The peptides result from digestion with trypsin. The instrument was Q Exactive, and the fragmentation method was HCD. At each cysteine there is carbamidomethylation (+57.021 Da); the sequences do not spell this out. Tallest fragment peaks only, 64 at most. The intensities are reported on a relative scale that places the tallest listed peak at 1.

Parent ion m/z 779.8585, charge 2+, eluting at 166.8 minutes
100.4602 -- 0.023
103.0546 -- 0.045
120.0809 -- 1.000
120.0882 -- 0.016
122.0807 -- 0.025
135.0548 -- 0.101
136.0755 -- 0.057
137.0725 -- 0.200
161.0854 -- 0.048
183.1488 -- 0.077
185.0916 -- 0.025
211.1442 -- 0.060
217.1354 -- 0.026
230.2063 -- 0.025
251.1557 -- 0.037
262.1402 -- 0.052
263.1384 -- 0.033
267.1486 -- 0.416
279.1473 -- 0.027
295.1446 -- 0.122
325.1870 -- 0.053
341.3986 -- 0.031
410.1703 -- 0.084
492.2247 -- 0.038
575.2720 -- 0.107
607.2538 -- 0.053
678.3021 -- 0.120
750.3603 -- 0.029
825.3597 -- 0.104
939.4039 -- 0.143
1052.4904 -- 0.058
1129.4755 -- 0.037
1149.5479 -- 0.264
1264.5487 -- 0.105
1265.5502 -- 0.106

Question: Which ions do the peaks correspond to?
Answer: y2 = 262.1402, y4 = 492.2247, y5 = 607.2538, y6 = 678.3021, y7 = 825.3597, y8 = 939.4039, y9 = 1052.4904, y10 = 1149.5479, y10++ = 575.2720, y11 = 1264.5487, b2 = 295.1446, b3 = 410.1703, a2 = 267.1486, int(PL-CO) = 183.1488, int(PL) = 211.1442, int(PLN) = 325.1870, Imm-F = 120.0809, y11 M+1 = 1265.5502

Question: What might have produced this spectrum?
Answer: FFDPLNFADTEDK
Assignment confidence: secure